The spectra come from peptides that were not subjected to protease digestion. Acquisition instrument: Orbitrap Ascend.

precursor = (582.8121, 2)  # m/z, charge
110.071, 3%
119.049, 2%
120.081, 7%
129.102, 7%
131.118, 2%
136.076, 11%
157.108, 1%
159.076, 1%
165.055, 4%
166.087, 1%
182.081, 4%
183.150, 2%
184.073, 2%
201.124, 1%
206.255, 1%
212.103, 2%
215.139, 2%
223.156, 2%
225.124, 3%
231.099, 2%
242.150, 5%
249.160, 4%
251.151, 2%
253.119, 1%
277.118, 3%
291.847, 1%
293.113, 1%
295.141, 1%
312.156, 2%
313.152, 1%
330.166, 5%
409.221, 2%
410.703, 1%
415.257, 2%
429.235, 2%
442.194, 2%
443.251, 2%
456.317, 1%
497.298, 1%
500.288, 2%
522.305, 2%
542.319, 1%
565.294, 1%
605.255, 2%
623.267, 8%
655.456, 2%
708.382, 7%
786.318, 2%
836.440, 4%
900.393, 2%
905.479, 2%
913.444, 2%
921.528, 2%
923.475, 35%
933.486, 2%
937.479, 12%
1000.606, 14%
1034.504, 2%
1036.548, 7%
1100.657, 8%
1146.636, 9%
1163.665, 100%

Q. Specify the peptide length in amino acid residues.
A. Residues: 9.

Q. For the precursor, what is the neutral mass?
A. It is 1163.610 Da, since (m/z − 1.00728) × 2 gives that value.

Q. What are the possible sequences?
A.
  LQSQWLRAY	secure, 99%

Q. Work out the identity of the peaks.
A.
  136.076 imm. Y
  182.081 y1
  225.124 b2-NH3
  242.150 b2
  253.119 y2
  312.156 b3-NH3
  409.221 y3
  522.305 y4
  708.382 y5
  836.440 y6
  923.475 y7
  1034.504 y8-NH3

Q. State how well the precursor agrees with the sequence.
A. The m/z calculates to 582.8116, so the error is +0.8 ppm.

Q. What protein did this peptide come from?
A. Ethanolamine kinase 1 (ETNK1, Q9HBU6), residues 365 to 373.

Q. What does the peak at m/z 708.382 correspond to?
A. The ion at m/z 708.382 is y5, corresponding to the last 5 residues (WLRAY), charge 1+.